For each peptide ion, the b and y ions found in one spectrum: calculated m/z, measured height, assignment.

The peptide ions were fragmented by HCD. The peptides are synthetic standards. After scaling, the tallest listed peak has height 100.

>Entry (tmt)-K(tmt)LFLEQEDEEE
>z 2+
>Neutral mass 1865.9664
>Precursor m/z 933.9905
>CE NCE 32
148.0604/4 <y1>
277.1030/3 <y2>
545.3572/30 <b5^2+>
587.4281/12 <b1>
609.3865/29 <b6^2+>
673.9078/32 <b7^2+>
700.5121/7 <b2>
731.4213/100 <b8^2+>
778.2737/2 <y6>
795.9426/52 <b9^2+>
847.5806/10 <b3>
860.4639/38 <b10^2+>
960.6647/8 <b4>
1089.7073/10 <b5>
1217.7659/5 <b6>
1346.8083/2 <b7>
1461.8353/3 <b8>
1590.8779/1 <b9>

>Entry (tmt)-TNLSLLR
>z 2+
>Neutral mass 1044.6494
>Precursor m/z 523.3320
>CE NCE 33
175.1190/100 <y1>
288.2030/4 <y2>
301.2052/3 <y5^2+>
331.2179/14 <b1>
401.2871/3 <y3>
445.2608/16 <b2>
488.3191/5 <y4>
558.3448/15 <b3>
601.4032/4 <y5>
645.3769/57 <b4>
715.4461/17 <y6>
758.4610/82 <b5>
871.5450/42 <b6>

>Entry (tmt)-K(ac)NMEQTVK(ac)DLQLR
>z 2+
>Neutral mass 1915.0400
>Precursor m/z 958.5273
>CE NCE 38
175.1190/45 <y1>
288.2030/10 <y2>
400.2757/47 <b1>
416.2616/10 <y3>
514.3187/41 <b2>
529.3456/100 <y4>
644.3726/11 <y5>
645.3591/21 <b3>
774.4017/16 <b4>
814.4781/8 <y6>
902.4603/14 <b5>
913.5466/6 <y7>
1003.5080/7 <b6>
1014.5942/6 <y8>
1102.5764/12 <b7>
1142.6528/4 <y9>
1272.6819/10 <b8>
1387.7089/4 <b9>
1500.7930/5 <b10>

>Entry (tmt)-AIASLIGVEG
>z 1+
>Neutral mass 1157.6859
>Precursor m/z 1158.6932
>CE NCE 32
301.2073/18 <b1>
414.2914/32 <b2>
485.3285/36 <b3>
572.3605/66 <b4>
685.4446/100 <b5>
798.5287/70 <b6>
855.5501/79 <b7>
954.6185/55 <b8>
1083.6611/42 <b9>

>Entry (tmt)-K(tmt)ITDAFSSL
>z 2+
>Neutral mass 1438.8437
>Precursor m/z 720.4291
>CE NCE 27
132.1019/2 <y1>
219.1339/10 <y2>
306.1660/6 <y3>
453.2344/3 <y4>
458.7970/100 <b4^2+>
494.3156/29 <b5^2+>
524.2715/2 <y5>
567.8498/70 <b6^2+>
587.4281/5 <b1>
611.3658/87 <b7^2+>
654.8818/76 <b8^2+>
700.5121/3 <b2>
740.3461/1 <y7>
801.5599/2 <b3>
853.4302/1 <y8>
987.6239/5 <b5>
1134.6923/6 <b6>

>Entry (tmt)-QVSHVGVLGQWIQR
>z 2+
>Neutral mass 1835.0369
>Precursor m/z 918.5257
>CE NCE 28
175.1190/41 <y1>
303.1775/10 <y2>
358.2288/100 <b1>
416.2616/7 <y3>
457.2972/54 <b2>
468.7769/6 <b7^2+>
525.3189/5 <b8^2+>
544.3292/40 <b3>
602.3409/7 <y4>
617.8589/27 <b10^2+>
681.3881/60 <b4>
710.8986/13 <b11^2+>
767.4406/11 <b12^2+>
780.4565/46 <b5>
787.4210/23 <y6>
831.4699/26 <b13^2+>
837.4780/12 <b6>
900.5050/44 <y7>
936.5464/19 <b7>
999.5734/6 <y8>
1049.6305/14 <b8>
1056.5948/67 <y9>
1155.6633/25 <y10>
1234.7106/6 <b10>
1292.7222/18 <y11>
1379.7543/31 <y12>
1478.8226/16 <y13>

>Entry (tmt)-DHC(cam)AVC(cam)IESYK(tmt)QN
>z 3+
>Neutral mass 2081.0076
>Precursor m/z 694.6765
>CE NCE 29
133.0608/6 <y1>
241.6317/2 <b2^2+>
261.1194/5 <y2>
321.6470/54 <b3^2+>
345.1971/15 <b1>
357.1656/100 <b4^2+>
406.6998/53 <b5^2+>
482.2561/22 <b2>
486.7151/77 <b6^2+>
499.2612/1 <y6^2+>
543.2571/9 <b7^2+>
607.7784/17 <b8^2+>
618.3773/29 <y3>
642.2867/22 <b3>
651.2944/6 <b9^2+>
713.3239/28 <b4>
781.4406/17 <y4>
812.3922/36 <b5>
868.4726/37 <y5>
911.4550/10 <b11^2+>
972.4229/10 <b6>
997.5152/28 <y6>
1085.5070/3 <b7>
1110.5992/12 <y7>
1214.5496/3 <b8>
1270.6299/10 <y8>